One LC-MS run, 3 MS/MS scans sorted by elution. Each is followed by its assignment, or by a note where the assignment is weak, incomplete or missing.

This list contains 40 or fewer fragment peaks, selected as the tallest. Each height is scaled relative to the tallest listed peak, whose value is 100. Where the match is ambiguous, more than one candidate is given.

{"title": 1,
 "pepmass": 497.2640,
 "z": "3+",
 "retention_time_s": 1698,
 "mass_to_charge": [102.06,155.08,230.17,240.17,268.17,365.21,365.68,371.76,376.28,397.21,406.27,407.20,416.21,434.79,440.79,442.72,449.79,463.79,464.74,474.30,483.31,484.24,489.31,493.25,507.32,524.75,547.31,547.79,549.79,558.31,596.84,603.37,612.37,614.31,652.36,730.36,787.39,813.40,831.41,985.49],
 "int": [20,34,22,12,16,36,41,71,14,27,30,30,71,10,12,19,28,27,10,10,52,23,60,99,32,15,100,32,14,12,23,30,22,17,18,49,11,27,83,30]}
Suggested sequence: (+229.16)-DGRDGTPGEK(+229.16)
Conf.: 55%
Other possibilities: nothing close
What each peak is:
b5²⁺	365.68
y1	376.28
b6-H2O²⁺	407.20
b6²⁺	416.21
b7²⁺	464.74
b8-H2O²⁺	484.24
b8²⁺	493.25
b3	558.31
b5	730.36
b6-H2O	813.40
b6	831.41
b8	985.49

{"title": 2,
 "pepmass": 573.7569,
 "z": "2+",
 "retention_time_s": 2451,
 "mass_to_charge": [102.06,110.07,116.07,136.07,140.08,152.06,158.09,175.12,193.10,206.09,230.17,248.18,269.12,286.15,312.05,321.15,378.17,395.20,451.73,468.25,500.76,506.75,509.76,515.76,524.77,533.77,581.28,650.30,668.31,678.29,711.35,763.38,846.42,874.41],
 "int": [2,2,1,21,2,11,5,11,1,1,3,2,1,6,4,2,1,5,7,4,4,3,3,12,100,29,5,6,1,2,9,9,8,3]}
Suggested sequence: (+42.01)-SRLS(+79.97)WGYR
Conf.: 95%
Other possibilities: nothing close
Monoisotopic mass: 1145.5019 Da; Share of listed intensity explained: 59%; Backbone bonds with an ion: 4 of 7
What each peak is:
a1	102.06
y1-NH3	158.09
y1	175.12
b2-NH3	269.12
b2	286.15
y2-NH3	321.15
y3-NH3	378.17
y3	395.20
b4-H3PO4	468.25
precursor-H3PO4²⁺	524.77
y4	581.28
y5-H3PO4	650.30
b6-H3PO4	711.35
y6-H3PO4	763.38
b7-H3PO4	874.41

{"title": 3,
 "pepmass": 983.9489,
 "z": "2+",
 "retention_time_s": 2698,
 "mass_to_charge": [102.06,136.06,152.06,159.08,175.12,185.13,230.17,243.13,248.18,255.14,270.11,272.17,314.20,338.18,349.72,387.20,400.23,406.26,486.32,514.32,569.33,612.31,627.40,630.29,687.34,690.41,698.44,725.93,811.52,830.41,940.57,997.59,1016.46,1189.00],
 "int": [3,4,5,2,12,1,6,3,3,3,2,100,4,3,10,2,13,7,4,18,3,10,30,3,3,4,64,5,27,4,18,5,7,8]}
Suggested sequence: unassigned

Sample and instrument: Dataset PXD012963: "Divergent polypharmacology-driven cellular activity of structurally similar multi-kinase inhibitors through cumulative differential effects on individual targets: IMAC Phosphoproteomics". In terms of species, the sample is from Homo sapiens. The study compares two structurally related multi-kinase inhibitors, foretinib and cabozantinib, in lung cancer cells to explain their different anticancer activity. This dataset holds IMAC phosphoproteomics of H1155 cells treated with either drug or DMSO in duplicate, with all six samples combined in one TMT 6-plex pool and split into fractions. Recorded for this sample: strain: NCI-H1155; material: cells; health: lung cancer cell line; dose: 1 µM; time: 3 h; extract: IMAC phosphopeptide enrichment; tmt channels: DMSO vehicle, foretinib, cabozantinib (duplicates each). The protease used was trypsin. The measurements were made on Q Exactive.